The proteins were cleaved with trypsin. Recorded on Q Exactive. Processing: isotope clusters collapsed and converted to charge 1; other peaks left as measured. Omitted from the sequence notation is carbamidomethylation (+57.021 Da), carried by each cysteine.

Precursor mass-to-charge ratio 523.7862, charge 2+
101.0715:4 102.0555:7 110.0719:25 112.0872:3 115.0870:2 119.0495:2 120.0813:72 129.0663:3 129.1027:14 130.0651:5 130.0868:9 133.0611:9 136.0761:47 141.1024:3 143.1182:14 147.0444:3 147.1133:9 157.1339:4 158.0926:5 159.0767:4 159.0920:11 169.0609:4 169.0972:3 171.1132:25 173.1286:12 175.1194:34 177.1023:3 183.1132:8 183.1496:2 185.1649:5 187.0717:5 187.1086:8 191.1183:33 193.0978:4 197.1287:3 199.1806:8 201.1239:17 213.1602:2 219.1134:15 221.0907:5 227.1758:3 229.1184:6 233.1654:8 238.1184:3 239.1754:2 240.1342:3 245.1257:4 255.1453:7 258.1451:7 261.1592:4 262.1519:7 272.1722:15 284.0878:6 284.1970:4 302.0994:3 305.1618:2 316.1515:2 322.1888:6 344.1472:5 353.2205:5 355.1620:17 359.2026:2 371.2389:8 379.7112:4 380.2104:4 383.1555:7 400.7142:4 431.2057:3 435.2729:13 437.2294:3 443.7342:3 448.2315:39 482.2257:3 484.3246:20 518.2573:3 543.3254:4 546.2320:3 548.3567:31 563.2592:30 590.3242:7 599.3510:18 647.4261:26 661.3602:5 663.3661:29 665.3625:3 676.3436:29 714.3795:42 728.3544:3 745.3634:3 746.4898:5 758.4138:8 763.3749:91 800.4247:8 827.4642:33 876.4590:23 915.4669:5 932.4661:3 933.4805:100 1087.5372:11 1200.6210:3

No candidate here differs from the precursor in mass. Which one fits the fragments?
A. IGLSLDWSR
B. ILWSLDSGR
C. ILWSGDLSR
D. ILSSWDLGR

Option A, IGLSLDWSR.

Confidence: 99%
Peak assignments:
y8: 933.4805
y6: 763.3749
y3: 448.2315
y1: 175.1194
y4: 563.2592
y5: 676.3436
b2: 171.1132
y7: 876.4590
a2: 143.1182
Imm-W: 159.0920
y2: 262.1519
int GLS: 258.1451
y1-NH3: 158.0926
y8-H2O: 915.4669
b4-H2O: 353.2205
b3: 284.1970
y2-NH3: 245.1257
int GLS-H2O: 240.1342
y6-H2O: 745.3634
y4-NH3: 546.2320
y3-NH3: 431.2057
Imm-R-NH3: 112.0872
int SLD: 316.1515